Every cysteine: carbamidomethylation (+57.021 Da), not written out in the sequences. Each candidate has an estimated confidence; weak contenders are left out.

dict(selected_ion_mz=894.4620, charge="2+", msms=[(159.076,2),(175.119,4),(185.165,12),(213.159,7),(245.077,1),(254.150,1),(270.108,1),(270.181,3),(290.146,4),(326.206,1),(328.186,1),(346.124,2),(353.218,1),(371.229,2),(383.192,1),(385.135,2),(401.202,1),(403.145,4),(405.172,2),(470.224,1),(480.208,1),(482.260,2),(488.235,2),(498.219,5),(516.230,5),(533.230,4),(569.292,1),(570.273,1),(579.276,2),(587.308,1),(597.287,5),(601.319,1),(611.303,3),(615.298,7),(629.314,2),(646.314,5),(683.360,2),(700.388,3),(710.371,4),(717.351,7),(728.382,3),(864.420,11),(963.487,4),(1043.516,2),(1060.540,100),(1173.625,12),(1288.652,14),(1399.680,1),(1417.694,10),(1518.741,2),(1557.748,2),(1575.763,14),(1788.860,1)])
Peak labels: 175.12 y1, 290.15 y2, 405.17 y3, 533.23 y4, 646.31 y5, 717.35 y6, 864.42 y7, 963.49 y8, 1060.54 y9, 1173.63 y10, 1288.65 y11, 1417.69 y12, 1518.74 y13, 1575.76 y14, 213.16 b2, 270.18 b3, 371.23 b4, 615.30 b6, 728.38 b7, 1043.52 y9-NH3, 1399.68 y12-H2O, 1557.75 y14-H2O, 353.22 b4-H2O, 482.26 b5-H2O, 597.29 b6-H2O, 710.37 b7-H2O, 185.17 a2, 700.39 a7, 159.08 GT internal, 245.08 ED internal, 346.12 TED internal, 401.20 LGTE internal, 403.15 GTED internal
Best hit: VLGTEDLPVFALQDDR
Certainty: 0.99
PTMs: none; Chemical formula: C79H126N20O27; Share of listed intensity explained: 87%; Bonds covered: 14 of 15; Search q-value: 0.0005; Precursor neutral mass: 1786.909 Da; Residues the ladder does not order: V1-L2

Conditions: Derived from Nicotiana benthamiana. Proteolysis was carried out with trypsin. Fragment peaks have been charge-reduced to 1+ wherever their charge could be determined.